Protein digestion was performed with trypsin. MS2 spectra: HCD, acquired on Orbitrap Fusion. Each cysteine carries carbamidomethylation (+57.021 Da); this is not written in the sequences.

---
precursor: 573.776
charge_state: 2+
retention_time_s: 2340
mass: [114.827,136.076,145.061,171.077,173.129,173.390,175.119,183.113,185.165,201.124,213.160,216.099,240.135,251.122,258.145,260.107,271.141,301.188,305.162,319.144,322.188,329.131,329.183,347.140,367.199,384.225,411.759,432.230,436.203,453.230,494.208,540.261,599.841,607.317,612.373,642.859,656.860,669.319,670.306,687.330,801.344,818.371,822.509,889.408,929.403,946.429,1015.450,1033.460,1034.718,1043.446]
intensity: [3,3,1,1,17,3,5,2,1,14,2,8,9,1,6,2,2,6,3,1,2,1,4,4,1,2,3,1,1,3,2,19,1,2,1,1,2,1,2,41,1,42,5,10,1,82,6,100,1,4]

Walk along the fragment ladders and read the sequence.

A neutral mass of 1145.537 Da follows from the precursor at m/z 573.776 with charge 2+.

y series, reading in from the C-terminus, initial value water plus a proton (19.018):
y1 175.119: +156.101 = R
y2 322.188: +147.069 = F
y3 453.230: +131.042 = M
y4 540.261: +87.031 = S
y5 687.330: +147.069 = F
y6 818.371: +131.041 = M
y7 889.408: +71.037 = A
y8 946.429: +57.021 = G
y9 1033.460: +87.031 = S
End of the y ladder to MH+: 113.08 = L/I

Series: b; read from: N-terminus; start: a proton (1.007):
b2 201.124: +200.117 = a gap (could be L/I + S, or T + V, in either order)
b3 258.145: +57.021 = G
b4 329.183: +71.038 = A

Answer: the peptide is ISGAMFSMFR, with calculated mass 1145.536 Da. The steps do not tell L from I, so the letters chosen there are not shown by the ladders.

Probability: 99%
Annotated peaks: {"1033.460": "y9", "946.429": "y8", "818.371": "y6", "687.330": "y5", "540.261": "y4", "173.129": "a2", "201.124": "b2", "889.408": "y7", "240.135": "b3-H2O", "216.099": "SGA internal", "258.145": "b3", "1015.450": "y9-H2O", "301.188": "a4", "175.119": "y1", "329.183": "b4", "347.140": "SGAM internal", "453.230": "y3", "305.162": "y2-NH3", "322.188": "y2", "183.113": "b2-H2O", "260.107": "GAM internal", "670.306": "y5-NH3", "929.403": "y8-NH3", "436.203": "y3-NH3", "145.061": "SG internal", "801.344": "y6-NH3", "669.319": "y5-H2O"}